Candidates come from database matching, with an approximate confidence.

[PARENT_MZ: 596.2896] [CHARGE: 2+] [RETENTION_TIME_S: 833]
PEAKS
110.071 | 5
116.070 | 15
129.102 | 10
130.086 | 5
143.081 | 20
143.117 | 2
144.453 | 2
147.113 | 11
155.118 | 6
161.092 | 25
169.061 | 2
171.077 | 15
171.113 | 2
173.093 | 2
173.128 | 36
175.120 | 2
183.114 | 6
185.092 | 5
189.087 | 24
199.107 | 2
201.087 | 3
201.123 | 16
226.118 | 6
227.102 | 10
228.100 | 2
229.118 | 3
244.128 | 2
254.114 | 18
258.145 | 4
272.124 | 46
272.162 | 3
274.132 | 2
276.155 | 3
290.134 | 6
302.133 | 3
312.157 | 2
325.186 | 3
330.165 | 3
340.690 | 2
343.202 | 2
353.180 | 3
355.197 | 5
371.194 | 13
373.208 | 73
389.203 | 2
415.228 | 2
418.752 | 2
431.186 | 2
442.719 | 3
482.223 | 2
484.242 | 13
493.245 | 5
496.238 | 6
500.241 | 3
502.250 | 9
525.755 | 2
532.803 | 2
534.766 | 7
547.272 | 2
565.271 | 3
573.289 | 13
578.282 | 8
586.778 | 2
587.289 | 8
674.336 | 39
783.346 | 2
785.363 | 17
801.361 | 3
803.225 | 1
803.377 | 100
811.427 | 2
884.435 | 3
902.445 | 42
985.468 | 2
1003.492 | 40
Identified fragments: 147.113 y1; 276.155 y2; 373.208 y3; 502.250 y4; 573.289 y5; 674.336 y6; 803.377 y7; 902.445 y8; 1003.492 y9; 189.087 b2; 290.134 b3; 389.203 b4; 129.102 y1-H2O; 130.086 y1-NH3; 258.145 y2-H2O; 355.197 y3-H2O; 484.242 y4-H2O; 785.363 y7-H2O; 884.435 y8-H2O; 442.719 y8-H2O^2; 493.245 y9-H2O^2; 171.077 b2-H2O; 272.124 b3-H2O; 371.194 b4-H2O; 801.361 b8-H2O; 161.092 a2; 587.289 precursor-H2O^2; 173.093 int. TA; 173.128 int. TV-CO; 183.114 int. TV-H2O; 199.107 int. EP-CO; 201.087 int. AE; 201.123 int. TV; 227.102 int. EP; 229.118 int. VE; 302.133 int. ETA; 312.157 int. TVE-H2O; 330.165 int. TVE
Top candidate: STTVETAEPEK (high)
Molecular formula: C49H82N12O22; Calculated mass: 1190.5667 Da; Mass error: -1.7 ppm; Termini: one end was not made by the enzyme

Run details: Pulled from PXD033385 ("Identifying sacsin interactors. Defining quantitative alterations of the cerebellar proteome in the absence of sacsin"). The study covers Homo sapiens and Mus musculus. The sample: strain: C57BL/6; material: cerebellum; genotype: Sacs knockout; extract: whole tissue lysate (8 M urea); method: Orbitrap Exploris 480. The protease used was trypsin. Fragmentation used: HCD.